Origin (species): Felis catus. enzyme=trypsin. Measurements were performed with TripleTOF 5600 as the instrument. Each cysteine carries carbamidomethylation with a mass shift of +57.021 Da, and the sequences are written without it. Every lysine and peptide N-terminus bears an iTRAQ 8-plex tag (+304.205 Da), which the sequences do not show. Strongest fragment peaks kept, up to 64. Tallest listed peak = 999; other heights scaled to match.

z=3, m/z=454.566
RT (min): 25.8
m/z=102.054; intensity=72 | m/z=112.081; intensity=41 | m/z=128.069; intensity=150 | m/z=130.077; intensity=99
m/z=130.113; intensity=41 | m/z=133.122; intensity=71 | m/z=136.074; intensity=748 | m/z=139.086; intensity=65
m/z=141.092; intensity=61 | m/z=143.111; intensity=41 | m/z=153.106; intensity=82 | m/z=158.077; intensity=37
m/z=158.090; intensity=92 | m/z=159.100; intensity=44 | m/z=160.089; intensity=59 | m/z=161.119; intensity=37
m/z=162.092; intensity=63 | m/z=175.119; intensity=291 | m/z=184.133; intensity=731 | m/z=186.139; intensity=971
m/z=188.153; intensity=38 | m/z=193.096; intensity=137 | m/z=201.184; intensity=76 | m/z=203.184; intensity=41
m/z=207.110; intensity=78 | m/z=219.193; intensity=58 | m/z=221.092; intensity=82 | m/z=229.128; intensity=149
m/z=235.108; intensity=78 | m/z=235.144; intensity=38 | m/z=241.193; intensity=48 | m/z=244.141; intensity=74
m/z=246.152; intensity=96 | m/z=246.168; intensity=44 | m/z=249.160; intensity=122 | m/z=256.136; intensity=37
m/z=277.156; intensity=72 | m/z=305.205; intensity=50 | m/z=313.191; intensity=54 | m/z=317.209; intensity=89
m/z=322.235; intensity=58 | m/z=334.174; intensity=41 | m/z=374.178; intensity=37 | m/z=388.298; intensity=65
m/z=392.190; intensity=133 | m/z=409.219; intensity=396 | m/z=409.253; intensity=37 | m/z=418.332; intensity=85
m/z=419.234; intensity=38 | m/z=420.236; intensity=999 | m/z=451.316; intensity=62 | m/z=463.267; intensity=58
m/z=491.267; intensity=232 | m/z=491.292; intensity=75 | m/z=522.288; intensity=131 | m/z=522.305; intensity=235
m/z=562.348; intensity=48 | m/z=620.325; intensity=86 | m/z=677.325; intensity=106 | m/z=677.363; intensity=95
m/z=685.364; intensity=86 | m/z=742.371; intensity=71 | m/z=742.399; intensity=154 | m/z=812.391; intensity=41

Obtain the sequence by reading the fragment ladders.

The precursor at m/z 454.566, charge 3+, has a neutral mass of 1360.676 Da.

Reading the y ions from the C-terminus, with water plus a proton (19.018) as the start:
y1 175.119: +156.101 = R
y2 246.152: +71.033 = A
y3 409.219: +163.067 = Y
y4 522.305: +113.086 = L/I
y5 685.364: +163.059 = Y
y6 742.399: +57.035 = G
The whole peptide (MH+) lies 619.28 above the last y ion, matching an unread stretch

b ions: N-terminus first, starting mass one proton (1.007):
b1 420.236: +419.229 = D with the terminal +304.21
b2 491.267: +71.031 = A
b3 620.325: +129.058 = E

The peptide assignment is DAEGYIYAR, for which the calculated mass is 1360.693 Da. Note that the steps do not separate L from I.

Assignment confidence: very high, 99%
Peak labels:
175.119,y1
246.152,y2
409.219,y3
522.305,y4
685.364,y5
742.399,y6
420.236,b1
491.267,b2
620.325,b3
158.090,y1-17
229.128,y2-17
392.190,y3-17
193.096,internal-GY-28
221.092,internal-GY
235.108,internal-YA
249.160,internal-YI-28
277.156,internal-YI
334.174,internal-GYI
102.054,imm E
136.074,imm Y